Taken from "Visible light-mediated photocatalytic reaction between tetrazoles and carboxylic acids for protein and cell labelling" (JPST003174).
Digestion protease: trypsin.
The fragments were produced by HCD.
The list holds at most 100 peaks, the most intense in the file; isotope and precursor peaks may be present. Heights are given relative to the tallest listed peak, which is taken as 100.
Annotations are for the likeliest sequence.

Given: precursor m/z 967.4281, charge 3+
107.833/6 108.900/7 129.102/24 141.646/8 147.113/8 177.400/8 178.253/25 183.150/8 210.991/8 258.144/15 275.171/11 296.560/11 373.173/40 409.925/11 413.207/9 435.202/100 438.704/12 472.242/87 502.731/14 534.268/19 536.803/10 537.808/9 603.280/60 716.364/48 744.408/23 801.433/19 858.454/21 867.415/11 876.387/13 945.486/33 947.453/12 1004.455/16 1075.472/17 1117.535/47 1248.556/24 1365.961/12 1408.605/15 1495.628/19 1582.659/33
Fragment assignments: 129.102 a1+; 147.113 y1+; 258.144 b2+; 275.171 y2+; 373.173 b3+; 435.202 y3+; 472.242 b4+; 534.268 y4+; 603.280 b5+; 716.364 b6+; 744.408 y6+; 801.433 y7+; 858.454 y8+; 876.387 b7+; 945.486 y9+; 1004.455 b9+; 1075.472 b10+; 1117.535 y11+; 1248.556 y12+; 1408.605 y13+; 1495.628 y14+; 1582.659 y15+
Top hit: (+57.02)-VTDVMIC(+57.02)AGASGVSSC(+57.02)MGDSGGPLVC(+57.02)QK
Confidence in the match: 75%
Observed mass: 2899.262 Da